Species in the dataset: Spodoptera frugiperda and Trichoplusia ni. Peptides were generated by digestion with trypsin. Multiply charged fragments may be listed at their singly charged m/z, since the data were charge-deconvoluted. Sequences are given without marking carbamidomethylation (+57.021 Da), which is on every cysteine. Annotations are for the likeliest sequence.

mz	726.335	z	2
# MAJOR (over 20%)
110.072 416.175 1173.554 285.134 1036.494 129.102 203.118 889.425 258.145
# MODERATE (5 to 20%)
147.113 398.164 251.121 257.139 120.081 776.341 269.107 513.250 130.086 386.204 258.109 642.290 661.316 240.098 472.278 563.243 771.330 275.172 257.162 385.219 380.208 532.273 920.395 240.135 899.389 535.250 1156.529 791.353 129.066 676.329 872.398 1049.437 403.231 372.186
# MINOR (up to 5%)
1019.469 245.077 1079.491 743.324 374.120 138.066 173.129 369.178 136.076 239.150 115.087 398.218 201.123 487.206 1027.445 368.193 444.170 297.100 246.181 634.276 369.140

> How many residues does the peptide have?
11 residues.

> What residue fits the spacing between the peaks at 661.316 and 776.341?
That is a gap of 115.025, so it matches aspartate (D) (residue mass 115.027).

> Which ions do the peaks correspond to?
Imm-H 110.072 | b3 416.175 | y9 1173.554 | HF internal 285.134 | y8 1036.494 | y1-H2O 129.102 | y7 889.425 | y2-NH3 258.145 | y1 147.113 | b3-H2O 398.164 | a2 251.121 | HF-CO internal 257.139 | Imm-F 120.081 | y6 776.341 | MH internal 269.107 | y1-NH3 130.086 | y3-NH3 386.204 | EQ internal 258.109 | y5 661.316 | EQ-H2O internal 240.098 | b4 563.243 | y2 275.172 | y2-H2O 257.162 | y3-H2O 385.219 | y4 532.273 | b7 920.395 | a4 535.250 | y9-NH3 1156.529 | b6 791.353 | b5 676.329 | y7-NH3 872.398 | b8 1049.437 | y3 403.231 | y8-NH3 1019.469 | DE internal 245.077 | DEE internal 374.120 | HFL internal 398.218 | LDEE internal 487.206

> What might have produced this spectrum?
FMHFLDEEQQK - 99%